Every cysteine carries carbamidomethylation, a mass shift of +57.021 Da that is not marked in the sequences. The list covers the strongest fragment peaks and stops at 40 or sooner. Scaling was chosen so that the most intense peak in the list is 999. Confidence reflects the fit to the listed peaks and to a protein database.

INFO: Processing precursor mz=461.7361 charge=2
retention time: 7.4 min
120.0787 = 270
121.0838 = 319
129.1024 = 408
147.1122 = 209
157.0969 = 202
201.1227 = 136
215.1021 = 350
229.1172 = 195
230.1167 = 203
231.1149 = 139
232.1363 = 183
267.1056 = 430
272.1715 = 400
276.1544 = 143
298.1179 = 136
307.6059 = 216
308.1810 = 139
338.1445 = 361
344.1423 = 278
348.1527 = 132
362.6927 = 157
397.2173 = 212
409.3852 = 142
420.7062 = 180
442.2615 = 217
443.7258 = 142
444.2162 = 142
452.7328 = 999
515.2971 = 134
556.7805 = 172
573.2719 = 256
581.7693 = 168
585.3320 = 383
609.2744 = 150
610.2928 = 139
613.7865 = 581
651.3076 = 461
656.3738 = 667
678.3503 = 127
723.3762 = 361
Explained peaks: 272.1715 [y2]; 585.3320 [y5]; 656.3738 [y6]; 397.2173 [y7++]; 267.1056 [b2]; 338.1445 [b3]; 651.3076 [b6]; 452.7328 [precursor-H2O++]
Peptide call: EHAALEPR - 90%
Modified residues: none | Mass error: -9.9 ppm | Cleavages seen: 4 of 7 | Protein match: Aconitate hydratase, mitochondrial (ACO2, Q99798) | Protein's organism: Homo sapiens | Measured neutral mass: 921.458 Da | Residues the ladder does not order: A4-E6, P7-R8

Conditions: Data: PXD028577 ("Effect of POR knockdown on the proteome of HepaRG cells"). The sample was taken from Homo sapiens. Peptides were generated by digestion with trypsin. Spectra from 6550 iFunnel Q-TOF LC/MS.